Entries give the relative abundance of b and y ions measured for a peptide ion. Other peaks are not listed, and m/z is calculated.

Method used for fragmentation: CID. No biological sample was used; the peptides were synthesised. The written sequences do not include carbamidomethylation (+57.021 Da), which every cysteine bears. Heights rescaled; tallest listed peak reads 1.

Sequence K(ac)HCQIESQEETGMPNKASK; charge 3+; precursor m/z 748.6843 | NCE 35
1600.673/0.11 = b_13
1535.701/0.01 = y_14
1469.633/0.02 = b_12
1412.611/0.02 = b_11
1406.658/0.03 = y_13
1311.563/0.07 = b_10
1191.567/0.17 = y_11
1182.521/0.12 = b_9
1062.525/0.22 = y_10
1053.478/0.15 = b_8
1049.470/0.13 = b_18++
1037.470/0.13 = y_18++
1005.954/0.30 = b_17++
970.435/0.12 = b_16++
968.941/1.00 = y_17++
933.482/0.38 = y_9
925.420/0.13 = b_7
906.388/0.03 = b_15++
888.925/0.10 = y_16++
849.367/0.02 = b_14++
838.388/0.46 = b_6
832.435/0.48 = y_8
824.896/0.10 = y_15++
800.840/0.03 = b_13++
775.413/0.17 = y_7
768.354/0.07 = y_14++
735.320/0.13 = b_12++
709.345/0.36 = b_5
706.809/0.13 = b_11++
703.833/0.29 = y_13++
660.317/0.06 = y_12++
656.285/0.15 = b_10++
644.373/0.89 = y_6
596.261/0.15 = b_4
591.764/0.20 = b_9++
547.320/0.03 = y_5
531.766/0.13 = y_10++
527.243/0.09 = b_8++
468.202/0.07 = b_3
467.245/0.13 = y_9++
463.213/0.06 = b_7++
433.277/0.02 = y_4
419.697/0.04 = b_6++
416.721/0.04 = y_8++
388.210/0.06 = y_7++
355.176/0.03 = b_5++
322.690/0.04 = y_6++
308.172/0.32 = b_2
305.182/0.07 = y_3
274.164/0.01 = y_5++
234.145/0.04 = y_2

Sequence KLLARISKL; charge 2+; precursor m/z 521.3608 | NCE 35
913.619/0.25 = y_8
910.620/0.14 = b_8
800.535/0.45 = y_7
782.525/0.16 = b_7
695.493/0.03 = b_6
687.451/0.12 = y_6
616.414/0.04 = y_5
582.409/0.03 = b_5
460.313/0.02 = y_4
457.313/0.20 = y_8++
455.813/1.00 = b_8++
426.307/0.03 = b_4
400.771/0.06 = y_7++
391.766/0.03 = b_7++
355.270/0.02 = b_3
347.229/0.02 = y_3
260.197/0.03 = y_2
242.186/0.04 = b_2

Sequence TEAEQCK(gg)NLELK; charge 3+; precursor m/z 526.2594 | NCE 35
738.362/0.08 = y_11++
715.833/0.02 = b_11++
673.840/1.00 = y_10++
659.291/0.06 = b_10++
638.322/0.09 = y_9++
616.366/0.08 = y_5
594.769/0.03 = b_9++
573.800/0.07 = y_8++
559.236/0.02 = b_5
538.227/0.01 = b_8++
509.771/0.08 = y_7++
502.324/0.05 = y_4
481.206/0.03 = b_7++
431.177/0.02 = b_4
429.756/0.02 = y_6++
389.239/0.03 = y_3
302.135/0.03 = b_3
260.197/0.07 = y_2
231.098/0.17 = b_2

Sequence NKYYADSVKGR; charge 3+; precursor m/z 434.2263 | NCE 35
755.336/0.04 = b_6
732.400/0.04 = y_7
661.363/0.03 = y_6
593.814/0.02 = y_10++
546.336/0.03 = y_5
529.767/1.00 = y_9++
459.304/0.02 = y_4
448.235/0.28 = y_8++
406.208/0.05 = b_3
366.704/0.06 = y_7++
360.235/0.11 = y_3
331.185/0.03 = y_6++
273.672/0.26 = y_5++
243.145/0.04 = b_2
232.140/0.04 = y_2

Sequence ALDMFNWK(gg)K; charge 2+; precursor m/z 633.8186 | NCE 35
1120.524/0.25 = b_8
1082.509/0.54 = y_7
967.482/0.33 = y_6
878.387/0.11 = b_7
836.441/0.77 = y_5
692.307/0.10 = b_6
689.373/0.81 = y_4
598.300/0.23 = y_8++
578.264/0.24 = b_5
575.330/0.46 = y_3
560.766/0.09 = b_8++
541.758/1.00 = y_7++
484.245/0.18 = y_6++
431.196/0.11 = b_4
418.724/0.06 = y_5++
389.251/0.24 = y_2
300.155/0.48 = b_3
185.128/0.03 = b_2

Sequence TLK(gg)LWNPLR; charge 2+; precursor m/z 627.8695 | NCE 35
1080.620/0.05 = b_8
1040.600/0.13 = y_7
870.483/0.18 = b_6
798.462/0.54 = y_6
756.440/0.22 = b_5
685.378/0.49 = y_5
577.346/0.07 = y_8++
570.361/0.41 = b_4
540.814/0.01 = b_8++
520.804/1.00 = y_7++
499.299/0.35 = y_4
484.272/0.01 = b_7++
457.277/0.40 = b_3
385.256/0.35 = y_3
288.203/0.03 = y_2
215.139/0.02 = b_2

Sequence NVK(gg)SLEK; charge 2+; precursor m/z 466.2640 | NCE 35
817.478/0.06 = y_6
785.415/0.26 = b_6
718.409/0.83 = y_5
656.373/0.11 = b_5
543.289/0.04 = b_4
476.271/0.67 = y_4
456.257/0.56 = b_3
409.243/1.00 = y_6++
393.211/0.02 = b_6++
389.239/0.14 = y_3
359.708/0.05 = y_5++
328.690/0.05 = b_5++
276.155/0.15 = y_2
272.148/0.01 = b_4++
214.119/0.11 = b_2
147.113/0.11 = y_1

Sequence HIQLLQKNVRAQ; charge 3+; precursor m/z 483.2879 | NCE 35
861.531/0.05 = b_7
843.480/0.10 = y_7
733.436/0.34 = b_6
715.421/0.35 = y_6
655.899/0.58 = y_11++
651.394/0.25 = b_11++
615.875/0.05 = b_10++
605.377/0.38 = b_5
599.357/0.52 = y_10++
587.326/1.00 = y_5
537.825/0.06 = b_9++
535.327/0.10 = y_9++
492.293/0.35 = b_4
473.283/0.26 = y_4
431.269/0.06 = b_7++
422.243/0.08 = y_7++
379.209/0.08 = b_3
374.215/0.13 = y_3
367.221/0.03 = b_6++
358.214/0.16 = y_6++
303.192/0.07 = b_5++
294.167/0.03 = y_5++
251.150/0.27 = b_2
237.145/0.02 = y_4++
218.114/0.01 = y_2
147.076/0.04 = y_1

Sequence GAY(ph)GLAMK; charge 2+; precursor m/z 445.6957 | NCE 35
762.326/1.00 = y_6
744.279/0.28 = b_7
613.238/0.17 = b_6
542.201/0.18 = b_5
519.296/0.42 = y_5
462.274/0.07 = y_4
429.117/0.12 = b_4
417.185/0.44 = y_7++
381.666/0.09 = y_6++
372.096/0.32 = b_3
349.190/0.41 = y_3
278.153/0.18 = y_2
260.152/0.06 = y_5++
147.113/0.12 = y_1
129.066/0.07 = b_2

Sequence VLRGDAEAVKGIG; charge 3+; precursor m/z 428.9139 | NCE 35
911.495/0.10 = b_9
812.426/0.08 = b_8
744.425/0.06 = y_8
741.389/0.23 = b_7
673.388/0.07 = y_7
612.346/0.37 = b_6
605.351/0.99 = b_12++
593.333/0.10 = y_12++
548.809/0.14 = b_11++
544.345/1.00 = y_6
541.309/0.11 = b_5
536.791/0.19 = y_11++
520.298/0.12 = b_10++
473.308/0.75 = y_5
458.740/0.02 = y_10++
456.251/0.07 = b_9++
406.717/0.71 = b_8++
374.240/0.31 = y_4
372.716/0.25 = y_8++
371.198/0.81 = b_7++
369.261/0.07 = b_3
337.198/0.07 = y_7++
306.677/0.07 = b_6++
272.676/0.32 = y_6++
271.158/0.05 = b_5++
246.145/0.06 = y_3
237.158/0.06 = y_5++
213.645/0.02 = b_4++
213.160/0.08 = b_2
189.123/0.02 = y_2
185.134/0.07 = b_3++

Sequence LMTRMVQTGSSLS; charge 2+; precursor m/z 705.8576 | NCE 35
1192.581/0.27 = b_11
1166.583/0.05 = y_11
1105.549/0.38 = b_10
1018.517/0.16 = b_9
961.496/0.46 = b_8
909.435/0.03 = y_9
860.448/1.00 = b_7
778.394/0.05 = y_8
732.390/0.76 = b_6
679.326/0.59 = y_7
653.336/0.70 = b_12++
649.316/0.05 = y_12++
633.321/0.14 = b_5
596.794/0.41 = b_11++
583.795/0.08 = y_11++
553.278/0.19 = b_10++
551.267/0.51 = y_6
533.271/0.08 = y_10++
509.762/0.11 = b_9++
502.281/0.08 = b_4
450.219/0.08 = y_5
393.198/0.03 = y_4
306.166/0.05 = y_3
219.134/0.03 = y_2

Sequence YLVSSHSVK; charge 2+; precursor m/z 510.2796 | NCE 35
873.446/0.06 = b_8
856.489/0.05 = y_8
774.378/0.03 = b_7
743.405/1.00 = y_7
687.346/0.04 = b_6
644.336/0.50 = y_6
557.304/0.11 = y_5
470.272/0.07 = y_4
463.255/0.02 = b_4
428.748/0.11 = y_8++
376.223/0.05 = b_3
372.206/0.14 = y_7++
333.213/0.04 = y_3
277.155/0.34 = b_2
246.181/0.02 = y_2

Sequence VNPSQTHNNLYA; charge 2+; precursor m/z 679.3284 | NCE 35
1144.538/0.21 = y_10
1105.538/0.33 = b_10
1047.485/0.02 = y_9
992.454/0.04 = b_9
960.453/0.02 = y_8
878.411/0.02 = b_8
832.395/0.05 = y_7
764.369/0.02 = b_7
731.347/0.03 = y_6
634.805/0.82 = b_11++
629.794/0.08 = y_11++
627.310/0.17 = b_6
594.288/0.03 = y_5
572.773/1.00 = y_10++
553.273/0.22 = b_10++
526.262/0.03 = b_5
524.246/0.02 = y_9++
496.731/0.02 = b_9++
480.245/0.01 = y_4
398.203/0.01 = b_4
366.202/0.01 = y_3
253.118/0.12 = y_2
214.119/0.03 = b_2

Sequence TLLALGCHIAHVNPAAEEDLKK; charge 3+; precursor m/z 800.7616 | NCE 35
1421.738/0.01 = y_13
1400.747/0.03 = b_13
1350.701/0.01 = y_12
1286.704/0.03 = b_12
1213.642/0.06 = y_11
1187.635/0.04 = b_11
1127.586/0.17 = b_21++
1114.574/0.19 = y_10
1093.573/0.51 = y_20++
1063.539/0.20 = b_20++
1050.576/0.05 = b_10
1037.031/0.48 = y_19++
1006.997/0.28 = b_19++
1001.512/0.62 = y_18++
1000.531/0.29 = y_9
979.539/0.05 = b_9
949.483/0.06 = b_18++
944.970/1.00 = y_17++
916.460/0.16 = y_16++
903.478/0.10 = y_8
884.962/0.06 = b_17++
866.455/0.04 = b_8
836.444/0.10 = y_15++
832.441/0.07 = y_7
820.440/0.05 = b_16++
784.922/0.11 = b_15++
767.915/0.11 = y_14++
761.404/0.05 = y_6
749.403/0.06 = b_14++
729.396/0.69 = b_7
711.373/0.09 = y_13++
700.877/0.45 = b_13++
675.854/0.10 = y_12++
643.856/0.14 = b_12++
632.361/0.05 = y_5
607.325/0.11 = y_11++
594.321/0.19 = b_11++
569.366/0.03 = b_6
557.791/0.03 = y_10++
525.792/0.02 = b_10++
512.344/0.03 = b_5
503.319/0.04 = y_4
500.769/0.09 = y_9++
490.273/0.01 = b_9++
452.243/0.03 = y_8++
399.260/0.06 = b_4
388.292/0.06 = y_3
381.206/0.06 = y_6++
328.223/0.06 = b_3